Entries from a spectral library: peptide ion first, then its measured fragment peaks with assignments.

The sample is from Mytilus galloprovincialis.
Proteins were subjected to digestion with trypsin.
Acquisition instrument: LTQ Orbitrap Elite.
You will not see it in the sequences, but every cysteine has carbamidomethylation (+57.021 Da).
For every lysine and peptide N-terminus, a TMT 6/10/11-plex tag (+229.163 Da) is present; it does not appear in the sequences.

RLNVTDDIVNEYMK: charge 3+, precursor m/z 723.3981
[102.055, 2%] [imm. E]
[110.071, 2%]
[136.075, 10%] [imm. Y]
[175.119, 3%]
[201.124, 2%] [int(VT)]
[214.119, 2%] [int(NV)]
[216.098, 3%] [int(NE-CO)]
[230.170, 27%] [whole tag]
[244.093, 3%] [int(NE)]
[247.108, 2%]
[253.241, 29%]
[255.248, 2%]
[257.255, 30%]
[261.268, 28%]
[294.181, 2%]
[315.259, 2%]
[343.255, 2%]
[345.197, 2%]
[376.275, 24%] [y1]
[423.224, 5%]
[464.776, 2%] [b6 2+]
[507.316, 27%] [y2]
[584.325, 16%]
[596.372, 8%] [b3-NH3]
[670.380, 22%] [y3]
[671.465, 2%]
[684.472, 2%]
[695.437, 4%] [b4-NH3]
[719.395, 5%]
[747.388, 22%]
[799.421, 13%] [y4]
[800.504, 2%]
[809.408, 2%]
[818.463, 3%]
[842.518, 2%]
[846.454, 17%]
[888.446, 2%] [b13-NH3 2+]
[896.438, 3%] [y5-NH3]
[896.723, 2%]
[913.465, 25%] [y5]
[924.432, 5%]
[928.544, 9%] [b6]
[971.583, 8%]
[1012.527, 9%] [y6]
[1024.501, 2%]
[1025.550, 2%] [b7-H2O]
[1026.544, 12%] [b7-NH3]
[1042.559, 3%]
[1043.568, 100%] [b7]
[1100.617, 3%]
[1125.613, 2%] [y7]
[1156.654, 9%] [b8]
[1227.719, 8%] [a9]
[1255.727, 2%] [b9]
[1287.682, 3%]
[1289.685, 3%]
[1306.677, 2%]
[1503.226, 2%]
[1568.719, 2%]
[1723.511, 2%]
[1885.430, 3%]
[1935.691, 2%]
[1939.970, 2%]
[1991.879, 2%]
Estimated confidence: very strong, 99%

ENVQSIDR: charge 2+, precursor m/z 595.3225
[101.071, 3%] [imm. Q]
[102.055, 3%] [imm. E]
[110.071, 5%]
[112.086, 4%] [imm. R-NH3]
[116.070, 4%]
[158.092, 7%] [y1-NH3]
[175.119, 56%] [y1]
[186.123, 5%]
[188.160, 4%]
[190.959, 3%]
[230.113, 3%]
[230.170, 23%] [whole tag]
[244.093, 4%]
[253.242, 53%]
[255.108, 4%]
[255.248, 3%]
[257.255, 50%]
[259.275, 53%]
[273.119, 10%] [y2-NH3]
[331.218, 4%] [a1]
[342.177, 3%] [int(NVQ)]
[359.213, 12%] [b1]
[376.276, 4%]
[403.229, 4%] [y3]
[429.087, 5%]
[473.256, 26%] [b2]
[490.260, 6%] [y4]
[544.331, 13%] [a3]
[572.324, 20%] [b3]
[578.062, 3%]
[589.350, 3%]
[601.293, 6%] [y5-NH3]
[618.321, 5%] [y5]
[655.356, 4%]
[659.245, 3%]
[672.383, 3%]
[700.383, 24%] [b4]
[710.553, 3%]
[717.387, 6%] [y6]
[759.414, 4%]
[761.631, 3%]
[769.403, 7%] [b5-H2O]
[787.418, 14%] [b5]
[788.410, 7%]
[814.403, 6%] [y7-NH3]
[821.915, 4%]
[831.433, 18%] [y7]
[864.177, 3%]
[871.459, 3%]
[879.052, 4%]
[894.154, 3%]
[914.076, 3%]
[940.408, 4%]
[960.470, 6%]
[995.286, 3%]
[1015.511, 14%]
[1016.490, 8%]
[1031.510, 27%]
[1032.514, 100%]
[1034.519, 32%]
[1084.828, 4%]
[1103.399, 5%]
[1110.028, 5%]
[1159.948, 4%]
Estimated confidence: very strong, 99%

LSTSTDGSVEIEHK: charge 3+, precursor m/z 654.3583
[102.055, 8%] [imm. E]
[110.071, 41%] [imm. H]
[120.081, 5%]
[132.081, 9%]
[133.043, 6%]
[136.076, 13%]
[159.092, 29%]
[170.060, 17%]
[175.119, 17%]
[188.161, 6%]
[200.144, 10%]
[215.139, 5%]
[229.119, 5%] [int(VE)]
[230.170, 66%] [whole tag]
[251.248, 70%]
[255.150, 7%]
[257.256, 97%]
[261.269, 100%]
[272.176, 6%]
[343.255, 12%] [b1]
[359.214, 6%]
[376.276, 58%] [y1]
[430.287, 8%] [b2]
[503.341, 7%] [a3]
[513.336, 62%] [y2]
[531.334, 20%] [b3]
[546.381, 5%]
[587.327, 8%]
[600.359, 5%] [b4-H2O]
[602.335, 9%]
[618.367, 28%] [b4]
[624.369, 17%] [y3-H2O]
[642.379, 48%] [y3]
[657.411, 5%]
[701.406, 7%] [b5-H2O]
[719.415, 18%] [b5]
[755.465, 28%] [y4]
[834.442, 44%] [b6]
[866.491, 11%] [y5-H2O]
[884.505, 23%] [y5]
[890.470, 5%]
[891.465, 42%] [b7]
[950.503, 23%] [a8]
[960.483, 45%] [b8-H2O]
[963.426, 8%]
[978.496, 87%] [b8]
[981.443, 8%]
[1049.567, 9%] [a9]
[1055.318, 5%]
[1060.552, 7%]
[1077.469, 24%]
[1077.563, 19%] [b9]
[1147.660, 5%]
[1148.660, 15%]
[1150.587, 37%]
[1153.598, 20%]
[1190.556, 11%]
[1191.545, 9%]
[1192.565, 6%]
[1206.603, 19%] [b10]
[1307.723, 13%]
[1315.960, 5%]
[1464.218, 5%]
[1648.732, 9%]
Estimated confidence: very strong, 99%

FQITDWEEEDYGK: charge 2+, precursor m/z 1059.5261
[159.092, 6%] [imm. W]
[173.150, 4%]
[176.160, 4%]
[186.153, 6%]
[188.160, 5%]
[207.298, 3%]
[230.170, 89%] [whole tag]
[253.242, 90%]
[257.255, 99%]
[261.269, 100%]
[349.244, 17%] [a1]
[349.305, 6%]
[376.277, 12%] [y1]
[377.239, 33%] [b1]
[433.298, 19%] [y2]
[477.302, 15%] [a2]
[505.297, 66%] [b2]
[590.388, 11%] [a3]
[596.362, 31%] [y3]
[613.995, 4%]
[618.381, 15%] [b3]
[682.413, 3%]
[707.975, 3%]
[711.389, 14%] [y4]
[719.430, 9%] [b4]
[753.102, 3%]
[759.697, 3%]
[775.356, 3%]
[822.412, 4%] [y5-H2O]
[834.457, 57%] [b5]
[840.428, 7%] [y5]
[848.872, 3%]
[851.909, 3%]
[867.359, 3%]
[952.100, 3%]
[962.050, 3%]
[969.467, 8%] [y6]
[1020.535, 6%] [b6]
[1091.082, 4%]
[1098.515, 15%] [y7]
[1126.446, 4%]
[1149.577, 20%] [b7]
[1177.766, 3%]
[1215.013, 3%]
[1216.916, 3%]
[1238.689, 4%]
[1260.614, 3%] [b8-H2O]
[1284.603, 20%] [y8]
[1328.800, 3%]
[1354.713, 5%]
[1399.611, 4%] [y9]
[1408.655, 6%]
[1434.639, 4%]
[1467.786, 4%]
[1482.638, 4%]
[1500.660, 19%] [y10]
[1522.693, 12%] [b10]
[1523.676, 7%]
[1562.133, 4%]
[1613.748, 12%] [y11]
[1697.651, 4%]
[1701.464, 4%]
[1824.208, 4%]
[1960.898, 5%]
Estimated confidence: very strong, 99%

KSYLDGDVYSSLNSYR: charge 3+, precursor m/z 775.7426
[110.072, 3%]
[136.076, 32%] [imm. Y]
[159.092, 5%]
[173.150, 3%]
[175.119, 20%] [y1]
[223.108, 8%] [int(SY-CO)]
[230.170, 33%] [whole tag]
[247.197, 4%]
[251.103, 4%] [int(SY)]
[251.247, 100%]
[253.242, 84%]
[253.254, 7%]
[255.249, 7%]
[255.261, 70%]
[257.255, 70%]
[259.262, 7%]
[261.269, 89%]
[315.177, 8%]
[320.125, 5%]
[321.157, 6%] [y2-NH3]
[338.183, 4%] [y2]
[376.276, 8%]
[408.188, 5%] [y3-NH3]
[425.215, 4%] [y3]
[522.231, 6%] [y4-NH3]
[533.319, 8%] [b5 2+]
[539.257, 7%] [y4]
[587.428, 6%] [b1]
[652.340, 6%] [y5]
[655.410, 4%]
[668.882, 3%] [b8 2+]
[739.373, 19%] [y6]
[784.927, 3%] [b10-H2O 2+]
[809.385, 3%] [y7-NH3]
[809.527, 5%] [a3]
[826.406, 46%] [y7]
[837.521, 8%] [b3]
[908.502, 7%]
[910.511, 8%]
[972.447, 4%] [y8-NH3]
[989.469, 43%] [y8]
[991.465, 5%]
[1065.631, 3%] [b5]
[1070.527, 4%] [y9-H2O]
[1079.553, 5%]
[1080.552, 9%]
[1082.466, 3%]
[1082.560, 10%]
[1086.550, 7%]
[1088.536, 47%] [y9]
[1203.556, 5%] [y10]
[1237.685, 36%] [b7]
[1242.575, 4%] [y11-H2O]
[1260.589, 78%] [y11]
[1342.684, 3%]
[1359.587, 4%]
[1375.609, 35%] [y12]
[1488.705, 10%] [y13]
[1651.733, 3%]
[1678.576, 5%]
[1738.784, 6%] [y15]
[1739.781, 14%]
[1937.349, 4%]
[1940.886, 4%]
Estimated confidence: very strong, 99%